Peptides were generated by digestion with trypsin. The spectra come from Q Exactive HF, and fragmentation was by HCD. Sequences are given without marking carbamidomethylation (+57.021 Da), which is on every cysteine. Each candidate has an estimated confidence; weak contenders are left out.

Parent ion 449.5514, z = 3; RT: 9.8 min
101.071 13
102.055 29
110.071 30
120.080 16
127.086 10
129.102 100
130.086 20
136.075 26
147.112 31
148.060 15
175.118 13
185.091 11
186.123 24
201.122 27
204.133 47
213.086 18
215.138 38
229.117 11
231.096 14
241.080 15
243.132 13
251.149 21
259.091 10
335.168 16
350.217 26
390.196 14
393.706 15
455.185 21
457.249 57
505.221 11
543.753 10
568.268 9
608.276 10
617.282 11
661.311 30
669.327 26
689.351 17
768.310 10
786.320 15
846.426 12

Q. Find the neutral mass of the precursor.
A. Multiplying (m/z − 1.00728) by 3 gives a neutral mass of 1345.632 Da.

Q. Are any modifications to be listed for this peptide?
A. No modification to report.

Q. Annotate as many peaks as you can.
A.
  147.112 y1
  204.133 y2
  390.196 y4
  505.221 y5
  661.311 y7
  846.426 y9
  617.282 y12²⁺
  243.132 b2
  129.102 y1-H2O
  130.086 y1-NH3
  186.123 y2-H2O
  543.753 y11-H2O²⁺
  608.276 y12-H2O²⁺
  215.138 a2
  102.055 immonium E

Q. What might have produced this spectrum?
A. IEEEGKGVDADGK [0.99]

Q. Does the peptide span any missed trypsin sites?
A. 1, after K6.

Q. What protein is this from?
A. Phosphoglycerate kinase (LOC116299999, A0A6P8IBD6, Actinia tenebrosa), residues 124 to 136.

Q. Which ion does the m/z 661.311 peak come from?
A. Assignment for m/z 661.311: y7, i.e. the last 7 residues (GVDADGK), charge 1+.